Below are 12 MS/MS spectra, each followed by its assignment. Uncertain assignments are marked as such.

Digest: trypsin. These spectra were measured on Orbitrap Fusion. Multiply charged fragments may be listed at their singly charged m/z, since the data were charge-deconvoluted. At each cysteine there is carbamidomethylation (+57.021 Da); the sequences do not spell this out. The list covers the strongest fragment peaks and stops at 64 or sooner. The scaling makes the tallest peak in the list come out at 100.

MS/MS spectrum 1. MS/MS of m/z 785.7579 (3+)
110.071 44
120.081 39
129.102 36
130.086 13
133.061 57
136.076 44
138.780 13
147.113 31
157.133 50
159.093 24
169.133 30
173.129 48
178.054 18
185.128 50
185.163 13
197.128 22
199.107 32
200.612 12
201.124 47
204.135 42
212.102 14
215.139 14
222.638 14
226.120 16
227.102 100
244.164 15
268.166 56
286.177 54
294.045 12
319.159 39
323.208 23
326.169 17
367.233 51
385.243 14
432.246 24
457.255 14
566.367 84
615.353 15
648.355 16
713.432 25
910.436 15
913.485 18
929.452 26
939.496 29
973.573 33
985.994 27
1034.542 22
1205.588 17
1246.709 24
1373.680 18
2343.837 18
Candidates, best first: {"ALTVLGLSGAVSHDPSAALYIDGK": "highly likely, 90%"}
Explained intensity: 42%
Bonds covered: 10 of 23
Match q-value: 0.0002
Observed mass: 2354.252 Da
Peak labels: 147.11: y1, 204.14: y2, 319.16: y3, 432.25: y4, 1034.54: y10, 1373.68: y13, 929.45: y19^2+, 985.99: y20^2+, 185.13: b2, 286.18: b3, 385.24: b4, 129.10: y1-H2O, 130.09: y1-NH3, 268.17: b3-H2O, 367.23: b4-H2O, 157.13: a2, 110.07: Imm-H, 136.08: Imm-Y

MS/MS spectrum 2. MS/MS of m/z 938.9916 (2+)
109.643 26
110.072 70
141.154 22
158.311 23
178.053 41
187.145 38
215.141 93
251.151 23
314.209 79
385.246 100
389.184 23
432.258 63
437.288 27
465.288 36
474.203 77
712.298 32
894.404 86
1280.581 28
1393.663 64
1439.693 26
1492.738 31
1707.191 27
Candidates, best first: {"TLVAVLENYQQADGSIR": "highly likely, 90%"}
Explained intensity: 48%
Bonds covered: 6 of 16
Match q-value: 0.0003
Observed mass: 1875.969 Da
Peak labels: 432.26: y4, 1280.58: y11, 1393.66: y12, 1492.74: y13, 215.14: b2, 314.21: b3, 385.25: b4, 187.15: a2

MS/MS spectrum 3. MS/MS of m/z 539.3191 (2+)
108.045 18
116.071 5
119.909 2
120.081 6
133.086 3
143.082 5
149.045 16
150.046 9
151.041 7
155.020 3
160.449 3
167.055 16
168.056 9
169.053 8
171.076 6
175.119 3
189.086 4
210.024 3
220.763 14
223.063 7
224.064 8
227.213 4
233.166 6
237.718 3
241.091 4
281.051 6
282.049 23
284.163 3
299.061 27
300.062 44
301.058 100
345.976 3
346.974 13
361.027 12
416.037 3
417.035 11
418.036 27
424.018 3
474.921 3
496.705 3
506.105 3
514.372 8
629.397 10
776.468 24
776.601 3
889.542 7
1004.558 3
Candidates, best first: {"STLFDLLLR": "highly likely, 90%"}
Explained intensity: 14%
Bonds covered: 5 of 8
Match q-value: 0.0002
Observed mass: 1076.624 Da
Peak labels: 175.12: y1, 514.37: y4, 629.40: y5, 776.47: y6, 889.54: y7, 189.09: b2, 171.08: b2-H2O, 284.16: b3-H2O, 120.08: Imm-F

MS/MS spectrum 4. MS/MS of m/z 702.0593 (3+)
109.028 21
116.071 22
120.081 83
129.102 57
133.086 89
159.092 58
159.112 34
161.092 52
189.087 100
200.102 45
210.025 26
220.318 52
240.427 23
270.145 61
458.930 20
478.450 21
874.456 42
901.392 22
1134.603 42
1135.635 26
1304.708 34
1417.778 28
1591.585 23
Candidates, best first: {"TSVAQSLIGLFLNDQELKK": "highly likely, 90%"}
Explained intensity: 55%
Bonds covered: 5 of 18
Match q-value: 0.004
Observed mass: 2103.156 Da
Peak labels: 874.46: y7, 1134.60: y9, 1304.71: y11, 1417.78: y12, 189.09: b2, 129.10: y1-H2O, 270.15: b3-H2O, 161.09: a2, 200.10: AQ internal, 120.08: Imm-F

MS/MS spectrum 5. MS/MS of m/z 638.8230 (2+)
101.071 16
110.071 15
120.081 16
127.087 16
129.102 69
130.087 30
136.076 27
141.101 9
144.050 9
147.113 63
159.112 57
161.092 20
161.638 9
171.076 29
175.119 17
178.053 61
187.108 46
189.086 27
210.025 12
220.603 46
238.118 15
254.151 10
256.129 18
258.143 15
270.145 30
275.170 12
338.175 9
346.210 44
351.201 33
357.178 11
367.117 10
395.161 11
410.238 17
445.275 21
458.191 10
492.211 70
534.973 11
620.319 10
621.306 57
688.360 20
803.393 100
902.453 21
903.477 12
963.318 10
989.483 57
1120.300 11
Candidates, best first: {"VSTSVDNEVAQK": "almost certain, 99%"}
Explained intensity: 56%
Bonds covered: 9 of 11
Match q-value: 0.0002
Observed mass: 1275.631 Da
Peak labels: 147.11: y1, 275.17: y2, 346.21: y3, 445.28: y4, 688.36: y6, 803.39: y7, 902.45: y8, 989.48: y9, 187.11: b2, 129.10: y1-H2O, 130.09: y1-NH3, 258.14: y2-NH3, 270.15: b3-H2O, 357.18: b4-H2O, 159.11: a2, 161.09: ST-CO internal, 171.08: ST-H2O internal, 189.09: ST internal, 101.07: Imm-Q

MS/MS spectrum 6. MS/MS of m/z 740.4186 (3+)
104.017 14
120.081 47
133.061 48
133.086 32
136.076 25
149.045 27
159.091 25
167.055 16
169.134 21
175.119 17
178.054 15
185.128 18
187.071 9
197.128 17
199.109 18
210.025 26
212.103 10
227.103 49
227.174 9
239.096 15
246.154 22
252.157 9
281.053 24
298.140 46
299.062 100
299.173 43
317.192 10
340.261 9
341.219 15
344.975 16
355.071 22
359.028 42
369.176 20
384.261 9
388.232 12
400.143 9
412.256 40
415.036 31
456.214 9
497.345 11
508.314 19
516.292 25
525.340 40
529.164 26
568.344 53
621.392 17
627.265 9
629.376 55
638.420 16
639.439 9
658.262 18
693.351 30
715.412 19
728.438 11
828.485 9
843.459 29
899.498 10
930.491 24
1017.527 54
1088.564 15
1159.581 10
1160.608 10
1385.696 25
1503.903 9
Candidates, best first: {"LANILIPVPEAASSDVIQAAAR": "almost certain, 99%"}
Explained intensity: 42%
Bonds covered: 17 of 21
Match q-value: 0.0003
Observed mass: 2218.234 Da
Peak labels: 175.12: y1, 246.15: y2, 317.19: y3, 388.23: y4, 516.29: y5, 629.38: y6, 728.44: y7, 843.46: y8, 930.49: y9, 1017.53: y10, 1088.56: y11, 1385.70: y14, 693.35: y14^2+, 185.13: b2, 299.17: b3, 412.26: b4, 525.34: b5, 638.42: b6, 508.31: b5-NH3, 621.39: b6-NH3, 384.26: a4, 497.35: a5, 298.14: PEA internal, 340.26: ILI internal, 341.22: NIL internal, 369.18: PEAA internal

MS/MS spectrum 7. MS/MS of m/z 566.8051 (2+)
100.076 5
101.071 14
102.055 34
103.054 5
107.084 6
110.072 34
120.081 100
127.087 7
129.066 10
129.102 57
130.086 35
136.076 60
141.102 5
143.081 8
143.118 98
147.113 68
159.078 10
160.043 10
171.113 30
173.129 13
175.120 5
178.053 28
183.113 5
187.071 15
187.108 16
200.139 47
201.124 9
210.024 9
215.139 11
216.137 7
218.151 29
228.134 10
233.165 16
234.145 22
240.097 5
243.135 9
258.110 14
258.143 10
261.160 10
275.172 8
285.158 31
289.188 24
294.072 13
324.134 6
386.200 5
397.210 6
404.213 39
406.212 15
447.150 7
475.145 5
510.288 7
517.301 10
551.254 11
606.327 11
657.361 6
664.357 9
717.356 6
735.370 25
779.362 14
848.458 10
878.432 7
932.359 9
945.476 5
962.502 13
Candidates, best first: {"GINIESIMQK": "almost certain, 99%"}
Explained intensity: 40%
Bonds covered: 7 of 9
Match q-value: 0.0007
Observed mass: 1131.596 Da
Peak labels: 147.11: y1, 275.17: y2, 406.21: y3, 606.33: y5, 735.37: y6, 848.46: y7, 962.50: y8, 171.11: b2, 285.16: b3, 129.10: y1-H2O, 130.09: y1-NH3, 258.14: y2-NH3, 717.36: y6-H2O, 945.48: y8-NH3, 143.12: a2, 101.07: Imm-Q, 102.06: Imm-E

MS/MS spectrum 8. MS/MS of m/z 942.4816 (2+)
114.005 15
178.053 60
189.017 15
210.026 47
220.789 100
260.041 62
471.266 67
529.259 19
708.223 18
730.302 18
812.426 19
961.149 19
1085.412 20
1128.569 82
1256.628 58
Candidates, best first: {"VVDNTVQGSATQAAAPAQR": "highly likely, 90%"}
Explained intensity: 40%
Bonds covered: 5 of 18
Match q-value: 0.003
Observed mass: 1882.949 Da
Peak labels: 471.27: y4, 812.43: y8, 1128.57: y12, 1256.63: y13, 529.26: b5

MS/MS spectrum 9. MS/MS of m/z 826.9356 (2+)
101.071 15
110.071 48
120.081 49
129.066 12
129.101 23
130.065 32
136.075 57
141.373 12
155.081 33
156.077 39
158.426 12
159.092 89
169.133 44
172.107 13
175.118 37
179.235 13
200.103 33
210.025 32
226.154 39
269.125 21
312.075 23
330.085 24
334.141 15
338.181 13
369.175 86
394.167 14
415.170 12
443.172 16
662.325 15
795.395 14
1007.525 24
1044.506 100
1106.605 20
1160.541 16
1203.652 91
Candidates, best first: {"QASYPVVILQSEYR": "highly likely, 90%"}
Explained intensity: 28%
Bonds covered: 6 of 13
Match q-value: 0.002
Observed mass: 1651.857 Da
Peak labels: 175.12: y1, 338.18: y2, 795.40: y6, 1106.61: y9, 1203.65: y10, 200.10: b2, 269.13: b3-H2O, 101.07: a1, 172.11: a2, 136.08: Imm-Y

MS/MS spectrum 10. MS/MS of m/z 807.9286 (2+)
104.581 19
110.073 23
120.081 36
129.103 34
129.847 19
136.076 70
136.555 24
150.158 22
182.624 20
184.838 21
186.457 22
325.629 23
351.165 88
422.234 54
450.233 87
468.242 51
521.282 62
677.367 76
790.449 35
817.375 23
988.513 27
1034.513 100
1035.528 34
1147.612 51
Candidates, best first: {"[Gln->pyro-Glu]-QLGSVIDELGVGAFAR": "highly likely, 90%"}
Explained intensity: 57%
Bonds covered: 5 of 15
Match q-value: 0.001
Observed mass: 1613.843 Da
Peak labels: 521.28: y5, 677.37: y7, 790.45: y8, 1034.51: y10, 1147.61: y11, 468.24: b5, 351.17: b4-H2O, 450.23: b5-H2O, 120.08: Imm-F

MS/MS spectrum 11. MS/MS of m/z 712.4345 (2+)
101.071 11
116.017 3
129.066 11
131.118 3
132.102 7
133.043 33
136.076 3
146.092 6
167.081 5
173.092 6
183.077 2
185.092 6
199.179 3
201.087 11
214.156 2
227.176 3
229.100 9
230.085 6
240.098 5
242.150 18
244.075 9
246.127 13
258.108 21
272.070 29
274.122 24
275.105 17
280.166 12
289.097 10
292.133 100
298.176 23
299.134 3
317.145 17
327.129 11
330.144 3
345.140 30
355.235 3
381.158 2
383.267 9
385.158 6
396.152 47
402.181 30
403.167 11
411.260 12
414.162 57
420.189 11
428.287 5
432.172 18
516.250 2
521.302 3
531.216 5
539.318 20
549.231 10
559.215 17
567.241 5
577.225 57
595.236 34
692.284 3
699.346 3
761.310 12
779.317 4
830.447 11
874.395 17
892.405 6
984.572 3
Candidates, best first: {"QIVVVAENLLGLR": "about even, 60%"}
Observed mass: 1422.854 Da
Peak labels: 984.57: y9, 242.15: b2, 101.07: a1, 214.16: a2

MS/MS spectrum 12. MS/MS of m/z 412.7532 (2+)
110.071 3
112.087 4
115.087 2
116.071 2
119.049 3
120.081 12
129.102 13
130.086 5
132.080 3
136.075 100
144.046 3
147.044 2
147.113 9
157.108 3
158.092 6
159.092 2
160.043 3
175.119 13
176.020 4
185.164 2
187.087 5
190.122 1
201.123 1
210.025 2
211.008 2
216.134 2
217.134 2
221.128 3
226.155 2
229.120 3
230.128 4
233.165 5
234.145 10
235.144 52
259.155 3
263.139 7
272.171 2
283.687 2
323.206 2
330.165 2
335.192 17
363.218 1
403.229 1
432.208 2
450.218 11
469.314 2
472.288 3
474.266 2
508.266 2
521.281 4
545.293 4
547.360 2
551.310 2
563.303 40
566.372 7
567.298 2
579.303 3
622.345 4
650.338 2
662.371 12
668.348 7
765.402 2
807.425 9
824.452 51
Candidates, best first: {"KPPEVVR": "about even, 50%"}
Observed mass: 823.492 Da
Peak labels: 175.12: y1, 226.16: b2, 323.21: b3, 551.31: b5, 157.11: y1-H2O, 158.09: y1-NH3, 112.09: Imm-R-NH3